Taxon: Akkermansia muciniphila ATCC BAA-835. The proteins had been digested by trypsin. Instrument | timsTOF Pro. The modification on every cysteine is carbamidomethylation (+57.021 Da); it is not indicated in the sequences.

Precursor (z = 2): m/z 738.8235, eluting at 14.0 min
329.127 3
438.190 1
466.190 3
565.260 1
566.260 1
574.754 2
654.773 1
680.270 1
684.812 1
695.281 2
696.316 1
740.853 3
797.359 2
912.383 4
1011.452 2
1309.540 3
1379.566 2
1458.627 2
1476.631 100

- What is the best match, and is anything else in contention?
  PACHVDTGMGFER 99%

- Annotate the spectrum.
  329.127,b3
438.190,a4
466.190,b4
565.260,b5
574.754,y10²⁺
654.773,y11²⁺
680.270,b6
696.316,y6
797.359,y7
912.383,y8
1011.452,y9
1379.566,y12
1476.631,precursor